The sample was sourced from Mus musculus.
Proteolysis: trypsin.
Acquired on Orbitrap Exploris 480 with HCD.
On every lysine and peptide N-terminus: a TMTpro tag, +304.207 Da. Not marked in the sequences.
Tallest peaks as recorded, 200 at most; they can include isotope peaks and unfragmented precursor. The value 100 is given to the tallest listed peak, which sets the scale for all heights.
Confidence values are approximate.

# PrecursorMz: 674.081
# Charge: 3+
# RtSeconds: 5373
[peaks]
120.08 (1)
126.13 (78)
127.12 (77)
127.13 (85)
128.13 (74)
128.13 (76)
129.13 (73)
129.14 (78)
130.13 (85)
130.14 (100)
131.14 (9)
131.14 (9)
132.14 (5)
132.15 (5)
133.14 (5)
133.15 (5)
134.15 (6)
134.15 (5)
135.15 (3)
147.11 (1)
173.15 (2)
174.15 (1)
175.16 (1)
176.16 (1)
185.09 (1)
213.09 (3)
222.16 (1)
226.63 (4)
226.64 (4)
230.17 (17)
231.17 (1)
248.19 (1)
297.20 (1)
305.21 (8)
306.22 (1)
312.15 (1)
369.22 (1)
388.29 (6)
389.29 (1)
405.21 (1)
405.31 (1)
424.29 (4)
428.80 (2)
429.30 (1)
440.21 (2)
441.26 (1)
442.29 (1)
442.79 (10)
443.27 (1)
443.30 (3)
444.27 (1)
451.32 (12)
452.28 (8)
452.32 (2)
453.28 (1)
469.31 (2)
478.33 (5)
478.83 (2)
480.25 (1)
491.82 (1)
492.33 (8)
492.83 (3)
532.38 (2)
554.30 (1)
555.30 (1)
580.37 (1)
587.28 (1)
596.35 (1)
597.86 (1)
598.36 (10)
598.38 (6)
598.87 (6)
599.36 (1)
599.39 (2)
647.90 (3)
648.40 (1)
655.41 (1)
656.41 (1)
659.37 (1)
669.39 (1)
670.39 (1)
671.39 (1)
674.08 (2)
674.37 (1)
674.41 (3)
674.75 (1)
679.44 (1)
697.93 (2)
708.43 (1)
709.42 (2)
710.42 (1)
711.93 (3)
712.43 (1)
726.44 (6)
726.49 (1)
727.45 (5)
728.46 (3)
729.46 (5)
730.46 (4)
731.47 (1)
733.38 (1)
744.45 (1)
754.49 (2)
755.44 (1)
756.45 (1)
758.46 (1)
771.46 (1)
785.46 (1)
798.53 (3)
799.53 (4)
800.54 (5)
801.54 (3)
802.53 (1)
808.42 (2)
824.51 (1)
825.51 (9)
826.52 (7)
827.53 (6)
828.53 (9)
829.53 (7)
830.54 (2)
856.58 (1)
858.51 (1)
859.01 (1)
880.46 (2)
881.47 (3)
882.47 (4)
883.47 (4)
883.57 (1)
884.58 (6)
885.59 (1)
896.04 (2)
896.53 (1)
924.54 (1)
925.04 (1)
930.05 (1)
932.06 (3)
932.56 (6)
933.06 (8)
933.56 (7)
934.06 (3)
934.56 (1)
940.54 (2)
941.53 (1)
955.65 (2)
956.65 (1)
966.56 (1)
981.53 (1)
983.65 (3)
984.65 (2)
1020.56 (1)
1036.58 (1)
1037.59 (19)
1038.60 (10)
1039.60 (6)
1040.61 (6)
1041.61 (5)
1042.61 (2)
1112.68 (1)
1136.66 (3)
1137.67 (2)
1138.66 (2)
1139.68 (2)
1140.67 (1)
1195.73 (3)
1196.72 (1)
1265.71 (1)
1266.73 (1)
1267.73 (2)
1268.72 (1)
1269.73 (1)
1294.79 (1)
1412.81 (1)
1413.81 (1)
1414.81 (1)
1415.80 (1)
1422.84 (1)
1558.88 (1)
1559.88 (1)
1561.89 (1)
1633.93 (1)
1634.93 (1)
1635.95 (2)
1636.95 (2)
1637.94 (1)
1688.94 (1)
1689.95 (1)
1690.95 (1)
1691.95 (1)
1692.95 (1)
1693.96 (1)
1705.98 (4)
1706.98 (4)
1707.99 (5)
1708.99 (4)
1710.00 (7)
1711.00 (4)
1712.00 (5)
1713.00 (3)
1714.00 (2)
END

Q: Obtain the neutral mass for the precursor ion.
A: 2019.221 Da, i.e. (m/z − 1.00728) × 3.

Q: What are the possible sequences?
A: {"FKVPDVQFK": 0.99}

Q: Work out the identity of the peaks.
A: reporter 130.14 | reporter 127.13 | reporter 130.13 | reporter 129.14 | reporter 126.13 | reporter 127.12 | reporter 128.13 | reporter 128.13 | reporter 129.13 | y6 1037.59 | y1 451.32 | y6 isotope 1038.60 | b2++ 442.79 | reporter 131.14 | y4 825.51 | reporter 131.14 | b1 452.28 | b3++ 492.33 | intact tag 305.21 | y4 isotope 826.52 | reporter 134.15 | y3 726.44 | y6 2nd isotope 1039.60 | y6 3rd isotope 1040.61 | y2 598.38 | b2 884.58 | y4 2nd isotope 827.53 | reporter 134.15 | reporter 132.15 | reporter 132.14 | reporter 133.15 | y3 isotope 727.45 | reporter 133.14 | a1 424.29 | b5 1195.73 | y3 2nd isotope 728.46 | reporter 135.15 | b3++ isotope 492.83 | b2++ isotope 443.30 | y7 1136.66 | parent+++ isotope 674.41 | b3 983.65 | b7++ 711.93 | b6++ 647.90 | y3-NH3 709.42 | y7 isotope 1137.67 | y2 isotope 599.39 | b3 isotope 984.65 | y5 940.54 | parent+++ 674.08 | int PDVQ 440.21 | y7 3rd isotope 1139.68 | a3 955.65 | y7 2nd isotope 1138.66 | y1 isotope 452.32 | int KVPD 744.45 | b2 isotope 885.59 | int VPD 312.15 | b7++ isotope 712.43 | b6++ isotope 648.40 | a2 856.58 | b1 isotope 453.28 | y2-H2O 580.37 | y5 isotope 941.53 | b6 1294.79 | b8++ 785.46 | y3-H2O 708.43 | b5 isotope 1196.72 | y6-NH3 1020.56 | parent+++ 2nd isotope 674.75 | y3-NH3 isotope 710.42 | intact tag isotope 306.22 | immonium F 120.08 | int PDVQF 587.28 | a3 isotope 956.65

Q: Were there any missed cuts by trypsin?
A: The missed-cleavage count is 1, with no cut after K2.

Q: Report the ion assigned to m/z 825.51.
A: m/z: 825.51 | Ion: y4 | Description: the last 4 residues (VQFK), charge 1+

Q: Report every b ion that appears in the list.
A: b1, b2, b3, b5, b6, b7 and b8.

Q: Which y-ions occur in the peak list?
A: y1, y2, y3, y4, y5, y6 and y7.